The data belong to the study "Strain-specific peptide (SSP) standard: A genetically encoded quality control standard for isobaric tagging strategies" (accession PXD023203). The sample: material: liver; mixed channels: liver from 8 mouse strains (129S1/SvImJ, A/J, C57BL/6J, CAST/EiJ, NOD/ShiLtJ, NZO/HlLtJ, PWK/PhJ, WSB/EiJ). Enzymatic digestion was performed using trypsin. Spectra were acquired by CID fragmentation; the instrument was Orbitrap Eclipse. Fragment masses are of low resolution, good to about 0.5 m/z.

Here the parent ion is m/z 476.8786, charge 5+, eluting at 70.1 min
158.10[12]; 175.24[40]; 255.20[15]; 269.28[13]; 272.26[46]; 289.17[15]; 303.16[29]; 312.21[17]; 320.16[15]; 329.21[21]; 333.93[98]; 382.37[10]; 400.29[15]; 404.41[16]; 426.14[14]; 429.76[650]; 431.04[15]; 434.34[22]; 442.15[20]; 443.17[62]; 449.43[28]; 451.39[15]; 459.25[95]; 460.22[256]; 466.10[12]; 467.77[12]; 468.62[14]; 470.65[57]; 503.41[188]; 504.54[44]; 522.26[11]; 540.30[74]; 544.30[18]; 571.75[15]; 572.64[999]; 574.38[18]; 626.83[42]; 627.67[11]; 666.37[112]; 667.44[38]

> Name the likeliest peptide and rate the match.
1. (+304.21)-VVYPGLPSHPQHELAK(+304.21) (probable)

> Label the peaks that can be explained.
572.64 [y13^3+]; 626.83 [y14^3+]; 503.41 [b2]; 666.37 [b3]; 333.93 [b3^2+]; 434.34 [y1-NH3]; 504.54 [b2 isotope]; 667.44 [b3 isotope]